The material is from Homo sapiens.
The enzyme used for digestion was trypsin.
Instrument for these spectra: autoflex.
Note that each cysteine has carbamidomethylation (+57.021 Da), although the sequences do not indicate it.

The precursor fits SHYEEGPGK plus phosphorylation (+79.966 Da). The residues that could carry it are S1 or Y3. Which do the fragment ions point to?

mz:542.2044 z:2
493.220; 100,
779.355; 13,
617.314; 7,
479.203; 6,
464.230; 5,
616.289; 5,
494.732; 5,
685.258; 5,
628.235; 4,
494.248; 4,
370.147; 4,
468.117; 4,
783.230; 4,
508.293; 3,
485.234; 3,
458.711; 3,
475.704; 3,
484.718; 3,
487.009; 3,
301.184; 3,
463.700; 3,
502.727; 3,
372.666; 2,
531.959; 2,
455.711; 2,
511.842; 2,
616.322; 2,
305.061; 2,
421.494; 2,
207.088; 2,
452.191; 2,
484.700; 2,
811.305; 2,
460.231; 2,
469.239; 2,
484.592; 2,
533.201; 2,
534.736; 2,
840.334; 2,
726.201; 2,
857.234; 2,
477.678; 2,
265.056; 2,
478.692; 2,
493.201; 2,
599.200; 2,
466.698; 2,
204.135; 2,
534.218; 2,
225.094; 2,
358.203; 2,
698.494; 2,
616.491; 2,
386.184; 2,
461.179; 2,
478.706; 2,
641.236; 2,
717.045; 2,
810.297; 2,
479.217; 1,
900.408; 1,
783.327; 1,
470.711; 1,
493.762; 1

The site is S1, that is, S(+79.97)HYEEGPGK. S1 accounts for b2 at 305.061, y8 2+ at 458.711 and y7 at 779.355, which Y3 cannot do.

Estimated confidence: confident
Assigned peaks:
| m/z | ion |
|---|---|
| 204.135 | y2 |
| 207.088 | b2-H3PO4 |
| 301.184 | y3 |
| 305.061 | b2 |
| 358.203 | y4 |
| 370.147 | b3-H3PO4 |
| 458.711 | y8 2+ |
| 468.117 | b3 |
| 469.239 | y5-H2O |
| 493.220 | precursor-H3PO4 2+ |
| 533.201 | precursor-H2O 2+ |
| 616.289 | y6 |
| 628.235 | b5-H3PO4 |
| 685.258 | b6-H3PO4 |
| 726.201 | b5 |
| 779.355 | y7 |
| 783.230 | b6 |